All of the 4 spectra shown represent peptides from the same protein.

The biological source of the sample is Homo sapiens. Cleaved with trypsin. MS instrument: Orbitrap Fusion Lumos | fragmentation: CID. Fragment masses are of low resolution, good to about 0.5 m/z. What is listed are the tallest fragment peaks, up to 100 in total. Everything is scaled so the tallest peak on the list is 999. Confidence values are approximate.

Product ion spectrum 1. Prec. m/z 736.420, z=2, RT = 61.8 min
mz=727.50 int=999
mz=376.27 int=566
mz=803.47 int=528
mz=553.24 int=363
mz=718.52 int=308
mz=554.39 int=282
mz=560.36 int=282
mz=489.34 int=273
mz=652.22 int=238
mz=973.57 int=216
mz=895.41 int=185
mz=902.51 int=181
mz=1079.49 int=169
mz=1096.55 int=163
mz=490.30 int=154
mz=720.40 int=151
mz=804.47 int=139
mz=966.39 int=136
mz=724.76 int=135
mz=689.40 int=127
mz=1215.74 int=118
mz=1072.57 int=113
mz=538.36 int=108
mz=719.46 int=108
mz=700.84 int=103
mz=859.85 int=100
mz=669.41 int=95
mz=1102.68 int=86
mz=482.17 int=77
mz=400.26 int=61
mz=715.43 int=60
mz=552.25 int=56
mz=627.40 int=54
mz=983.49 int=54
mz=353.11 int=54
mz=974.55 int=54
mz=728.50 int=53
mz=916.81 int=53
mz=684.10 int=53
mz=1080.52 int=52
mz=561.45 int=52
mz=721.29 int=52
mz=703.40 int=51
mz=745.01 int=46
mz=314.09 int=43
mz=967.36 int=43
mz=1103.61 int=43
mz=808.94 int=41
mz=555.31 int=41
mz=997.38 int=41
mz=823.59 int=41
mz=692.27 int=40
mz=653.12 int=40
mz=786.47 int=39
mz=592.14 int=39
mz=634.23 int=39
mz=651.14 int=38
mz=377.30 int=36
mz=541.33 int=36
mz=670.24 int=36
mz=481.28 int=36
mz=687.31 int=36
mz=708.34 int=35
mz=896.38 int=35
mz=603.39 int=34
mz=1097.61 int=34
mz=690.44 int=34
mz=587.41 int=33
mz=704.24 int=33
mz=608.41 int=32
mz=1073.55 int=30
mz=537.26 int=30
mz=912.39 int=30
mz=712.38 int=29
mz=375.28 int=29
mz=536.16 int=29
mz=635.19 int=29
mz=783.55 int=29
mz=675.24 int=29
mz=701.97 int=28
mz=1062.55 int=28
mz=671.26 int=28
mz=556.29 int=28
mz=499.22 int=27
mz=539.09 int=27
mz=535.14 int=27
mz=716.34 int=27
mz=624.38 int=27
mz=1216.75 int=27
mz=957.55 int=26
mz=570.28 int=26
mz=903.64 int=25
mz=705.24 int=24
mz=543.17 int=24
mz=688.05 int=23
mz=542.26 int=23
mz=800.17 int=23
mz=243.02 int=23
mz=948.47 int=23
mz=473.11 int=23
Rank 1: QQLEAVNEAIK[+229.1629] (99%)
Assignments: 727.50 -> prec-H2O²⁺, 376.27 -> y1, 803.47 -> y5, 553.24 -> b5-NH3, 560.36 -> y3, 489.34 -> y2, 652.22 -> b6-NH3, 973.57 -> y7, 895.41 -> b8-NH3, 902.51 -> y6, 1079.49 -> b10-NH3, 1096.55 -> b10, 804.47 -> y5 iso1, 966.39 -> b9-NH3, 689.40 -> y4, 1215.74 -> y9, 669.41 -> b6, 1102.68 -> y8, 482.17 -> b4-NH3, 552.25 -> b5-H2O, 983.49 -> b9, 353.11 -> b3-NH3, 974.55 -> y7 iso1, 1080.52 -> b10-NH3 iso1, 561.45 -> y3 iso1, 967.36 -> b9-NH3 iso1, 1103.61 -> y8 iso1, 653.12 -> b6-NH3 iso1, 786.47 -> y5-NH3, 377.30 -> y1 iso1, 670.24 -> b6 iso1, 481.28 -> b4-H2O, 896.38 -> b8-NH3 iso1, 1097.61 -> b10 iso1, 690.44 -> y4 iso1, 912.39 -> b8, 499.22 -> b4, 1216.75 -> y9 iso1, 570.28 -> b5, 903.64 -> y6 iso1

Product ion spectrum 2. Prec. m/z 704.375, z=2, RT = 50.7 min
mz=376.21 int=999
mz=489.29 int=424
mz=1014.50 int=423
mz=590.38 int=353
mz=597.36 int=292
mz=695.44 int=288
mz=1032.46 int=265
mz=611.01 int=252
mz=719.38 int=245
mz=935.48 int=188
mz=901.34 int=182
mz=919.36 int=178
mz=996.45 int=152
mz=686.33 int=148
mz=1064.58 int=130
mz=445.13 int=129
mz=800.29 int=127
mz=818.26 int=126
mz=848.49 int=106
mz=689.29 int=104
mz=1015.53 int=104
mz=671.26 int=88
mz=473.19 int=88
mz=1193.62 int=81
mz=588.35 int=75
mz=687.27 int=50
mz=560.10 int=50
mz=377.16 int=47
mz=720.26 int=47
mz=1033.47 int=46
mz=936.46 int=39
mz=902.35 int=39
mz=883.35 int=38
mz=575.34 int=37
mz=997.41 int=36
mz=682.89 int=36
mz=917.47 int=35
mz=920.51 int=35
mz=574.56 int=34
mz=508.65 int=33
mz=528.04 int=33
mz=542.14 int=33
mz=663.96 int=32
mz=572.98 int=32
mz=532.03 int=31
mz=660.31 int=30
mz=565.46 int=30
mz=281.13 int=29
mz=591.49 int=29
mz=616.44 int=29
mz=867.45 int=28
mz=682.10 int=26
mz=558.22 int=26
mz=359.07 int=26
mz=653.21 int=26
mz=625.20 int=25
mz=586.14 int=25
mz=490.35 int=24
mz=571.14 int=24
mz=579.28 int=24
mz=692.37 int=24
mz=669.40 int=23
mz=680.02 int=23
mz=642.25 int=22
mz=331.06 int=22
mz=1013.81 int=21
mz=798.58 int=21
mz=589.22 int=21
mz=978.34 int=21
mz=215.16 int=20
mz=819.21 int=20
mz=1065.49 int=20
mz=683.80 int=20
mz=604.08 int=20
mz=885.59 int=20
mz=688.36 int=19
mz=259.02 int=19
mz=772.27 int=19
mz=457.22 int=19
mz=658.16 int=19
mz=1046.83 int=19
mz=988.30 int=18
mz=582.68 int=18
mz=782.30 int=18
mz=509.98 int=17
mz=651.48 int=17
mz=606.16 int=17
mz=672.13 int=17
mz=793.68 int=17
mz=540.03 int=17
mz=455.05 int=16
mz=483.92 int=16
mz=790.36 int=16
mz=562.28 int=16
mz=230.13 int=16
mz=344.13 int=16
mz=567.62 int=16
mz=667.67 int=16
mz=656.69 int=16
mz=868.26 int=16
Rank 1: TIEESEETLK[+229.1629] (99%)
Assignments: 376.21 -> y1, 489.29 -> y2, 1014.50 -> b9-H2O, 590.38 -> y3, 597.36 -> y8²⁺, 695.44 -> prec-H2O²⁺, 1032.46 -> b9, 719.38 -> y4, 935.48 -> y6, 901.34 -> b8-H2O, 919.36 -> b8, 1064.58 -> y7, 445.13 -> a4, 800.29 -> b7-H2O, 818.26 -> b7, 848.49 -> y5, 689.29 -> b6, 1015.53 -> b9-H2O iso1, 671.26 -> b6-H2O, 473.19 -> b4, 1193.62 -> y8, 377.16 -> y1 iso1, 720.26 -> y4 iso1, 1033.47 -> b9 iso1, 936.46 -> y6 iso1, 902.35 -> b8-H2O iso1, 917.47 -> y6-H2O, 920.51 -> b8 iso1, 542.14 -> b5-H2O, 591.49 -> y3 iso1, 490.35 -> y2 iso1, 215.16 -> b2, 819.21 -> b7 iso1, 1065.49 -> y7 iso1, 672.13 -> b6-H2O iso1

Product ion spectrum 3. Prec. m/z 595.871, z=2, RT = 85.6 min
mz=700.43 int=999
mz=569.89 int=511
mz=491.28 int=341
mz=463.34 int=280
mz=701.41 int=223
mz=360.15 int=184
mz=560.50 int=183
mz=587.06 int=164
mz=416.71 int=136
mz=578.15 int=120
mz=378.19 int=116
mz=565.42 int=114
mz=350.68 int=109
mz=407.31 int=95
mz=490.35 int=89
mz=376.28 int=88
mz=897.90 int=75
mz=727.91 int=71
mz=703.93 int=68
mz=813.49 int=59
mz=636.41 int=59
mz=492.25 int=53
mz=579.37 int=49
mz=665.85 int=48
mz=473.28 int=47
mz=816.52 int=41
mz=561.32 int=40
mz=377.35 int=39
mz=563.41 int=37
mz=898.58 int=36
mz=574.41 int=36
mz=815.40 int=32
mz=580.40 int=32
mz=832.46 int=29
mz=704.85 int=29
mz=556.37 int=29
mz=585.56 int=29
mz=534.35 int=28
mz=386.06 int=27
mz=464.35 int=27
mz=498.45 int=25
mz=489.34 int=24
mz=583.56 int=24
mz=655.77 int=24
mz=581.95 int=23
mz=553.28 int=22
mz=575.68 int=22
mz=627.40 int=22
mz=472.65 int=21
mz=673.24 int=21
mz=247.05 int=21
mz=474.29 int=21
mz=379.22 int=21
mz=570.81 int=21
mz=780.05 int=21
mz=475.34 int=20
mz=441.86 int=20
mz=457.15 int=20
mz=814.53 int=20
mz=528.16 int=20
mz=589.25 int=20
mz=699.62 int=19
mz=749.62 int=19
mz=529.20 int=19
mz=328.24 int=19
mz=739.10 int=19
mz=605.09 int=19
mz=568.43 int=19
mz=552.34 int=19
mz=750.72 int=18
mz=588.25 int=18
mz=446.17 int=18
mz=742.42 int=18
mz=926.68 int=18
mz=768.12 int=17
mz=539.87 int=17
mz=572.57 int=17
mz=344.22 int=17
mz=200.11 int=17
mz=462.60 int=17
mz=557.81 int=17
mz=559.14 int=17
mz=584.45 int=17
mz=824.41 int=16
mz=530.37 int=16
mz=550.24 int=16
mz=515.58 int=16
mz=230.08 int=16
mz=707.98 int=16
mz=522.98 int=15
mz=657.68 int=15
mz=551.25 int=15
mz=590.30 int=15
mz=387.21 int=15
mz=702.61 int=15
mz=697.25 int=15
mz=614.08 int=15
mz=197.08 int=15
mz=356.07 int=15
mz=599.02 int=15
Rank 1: YTIIPLNK[+229.1629] (99%)
Assignments: 700.43 -> y4, 491.28 -> b4, 360.15 -> b3-H2O, 587.06 -> prec-H2O²⁺, 378.19 -> b3, 350.68 -> y4²⁺, 407.31 -> y5²⁺, 490.35 -> y2, 376.28 -> y1, 813.49 -> y5, 492.25 -> b4 iso1, 815.40 -> b7, 247.05 -> b2-H2O, 379.22 -> b3 iso1, 814.53 -> y5 iso1

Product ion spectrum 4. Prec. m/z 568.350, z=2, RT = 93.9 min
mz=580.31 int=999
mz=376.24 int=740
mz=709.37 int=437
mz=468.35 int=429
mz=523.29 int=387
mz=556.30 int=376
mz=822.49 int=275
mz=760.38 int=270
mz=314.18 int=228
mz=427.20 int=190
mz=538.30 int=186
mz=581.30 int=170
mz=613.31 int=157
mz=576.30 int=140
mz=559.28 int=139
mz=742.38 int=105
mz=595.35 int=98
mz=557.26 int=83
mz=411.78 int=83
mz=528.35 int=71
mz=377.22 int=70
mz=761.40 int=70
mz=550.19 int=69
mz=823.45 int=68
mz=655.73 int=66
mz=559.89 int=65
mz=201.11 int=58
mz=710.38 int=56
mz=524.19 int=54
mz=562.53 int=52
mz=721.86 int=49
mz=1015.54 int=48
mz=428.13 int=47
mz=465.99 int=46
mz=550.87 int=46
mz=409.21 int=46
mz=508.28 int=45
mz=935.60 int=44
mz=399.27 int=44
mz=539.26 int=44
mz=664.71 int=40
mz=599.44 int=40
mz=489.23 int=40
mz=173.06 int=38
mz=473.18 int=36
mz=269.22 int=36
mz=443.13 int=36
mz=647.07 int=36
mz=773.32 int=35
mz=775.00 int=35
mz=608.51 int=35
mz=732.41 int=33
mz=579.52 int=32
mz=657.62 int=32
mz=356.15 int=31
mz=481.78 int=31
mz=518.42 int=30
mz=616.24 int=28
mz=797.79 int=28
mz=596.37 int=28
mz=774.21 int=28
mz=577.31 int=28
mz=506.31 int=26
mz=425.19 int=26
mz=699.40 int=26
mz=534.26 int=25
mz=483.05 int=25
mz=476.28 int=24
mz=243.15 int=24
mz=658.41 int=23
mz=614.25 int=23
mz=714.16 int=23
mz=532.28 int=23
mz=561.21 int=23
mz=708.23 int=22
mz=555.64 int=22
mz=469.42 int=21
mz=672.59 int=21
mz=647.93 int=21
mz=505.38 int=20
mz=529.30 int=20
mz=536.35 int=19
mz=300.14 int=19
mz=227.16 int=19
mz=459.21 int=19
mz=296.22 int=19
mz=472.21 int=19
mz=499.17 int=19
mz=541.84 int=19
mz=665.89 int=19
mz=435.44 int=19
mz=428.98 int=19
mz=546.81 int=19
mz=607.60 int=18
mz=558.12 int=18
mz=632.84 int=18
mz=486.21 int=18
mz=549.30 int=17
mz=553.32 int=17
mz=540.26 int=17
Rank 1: SIILEGFK[+229.1629] (99%)
Assignments: 580.31 -> y3, 376.24 -> y1, 709.37 -> y4, 468.35 -> y6²⁺, 523.29 -> y2, 556.30 -> b5, 822.49 -> y5, 760.38 -> b7, 314.18 -> b3, 427.20 -> b4, 538.30 -> b5-H2O, 581.30 -> y3 iso1, 613.31 -> b6, 559.28 -> prec-H2O²⁺, 742.38 -> b7-H2O, 595.35 -> b6-H2O, 557.26 -> b5 iso1, 411.78 -> y5²⁺, 528.35 -> a5, 377.22 -> y1 iso1, 761.40 -> b7 iso1, 823.45 -> y5 iso1, 201.11 -> b2, 710.38 -> y4 iso1, 524.19 -> y2 iso1, 428.13 -> b4 iso1, 409.21 -> b4-H2O, 935.60 -> y6, 399.27 -> a4, 539.26 -> b5-H2O iso1, 173.06 -> a2, 732.41 -> a7, 596.37 -> b6-H2O iso1, 506.31 -> y2-NH3, 614.25 -> b6 iso1

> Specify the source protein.
Structural maintenance of chromosomes protein 2 (SMC2, O95347).

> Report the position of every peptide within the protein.
SIILEGFK (5-12), YTIIPLNK (573-580), TIEESEETLK (751-760), QQLEAVNEAIK (838-848).

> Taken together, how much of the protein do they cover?
37 of 1197 residues covered (3%).